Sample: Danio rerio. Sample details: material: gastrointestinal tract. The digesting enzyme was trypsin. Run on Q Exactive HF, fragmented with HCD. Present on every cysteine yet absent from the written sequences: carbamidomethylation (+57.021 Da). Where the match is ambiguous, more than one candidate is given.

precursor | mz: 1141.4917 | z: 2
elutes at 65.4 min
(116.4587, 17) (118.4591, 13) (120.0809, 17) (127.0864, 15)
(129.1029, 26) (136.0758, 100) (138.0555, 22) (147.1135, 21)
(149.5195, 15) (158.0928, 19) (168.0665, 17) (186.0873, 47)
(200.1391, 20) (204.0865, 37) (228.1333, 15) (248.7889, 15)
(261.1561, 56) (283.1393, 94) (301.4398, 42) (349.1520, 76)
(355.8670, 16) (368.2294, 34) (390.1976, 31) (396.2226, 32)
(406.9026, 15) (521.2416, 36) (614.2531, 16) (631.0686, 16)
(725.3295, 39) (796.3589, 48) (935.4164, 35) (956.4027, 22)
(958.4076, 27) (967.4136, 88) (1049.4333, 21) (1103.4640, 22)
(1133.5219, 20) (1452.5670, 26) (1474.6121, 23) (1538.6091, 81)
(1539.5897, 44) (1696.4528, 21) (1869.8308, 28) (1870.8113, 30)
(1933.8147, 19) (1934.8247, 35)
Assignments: 147.11 = y1 +K, 261.16 = y3 +GG, 390.20 = y4 +E, 521.24 = y5 +M, 725.33 = y7 +GF, 796.36 = y8 +A, 956.40 = y9 +C, 1103.46 = y10 +F, 1538.61 = y14, 1933.81 = y18, 967.41 = y18²⁺, 186.09 = b2 +NA, 349.15 = b3 +Y, 129.10 = y1-H2O, 1474.61 = y14-CH4SO, 1869.83 = y18-CH4SO, 935.42 = y18-CH4SO²⁺, 958.41 = y18-H2O²⁺, 614.25 = b6-NH3, 158.09 = a2, 283.14 = PGQ internal, 396.22 = PGQI internal, 120.08 = imm. F, 136.08 = imm. Y, 1934.82 = y18 isotope
Putative peptide: NAYPGQISSNM[Oxidation]FCAGFMEGGK
Confidence in the match: 0.99
Mods: oxidation on M11; Monoisotopic mass: 2280.9602 Da; Intensity explained: 69%; Bond coverage: 11 of 20; Protein match: trypsin (prss1, Q561Z7); Residues: 174-194; Organism: Danio rerio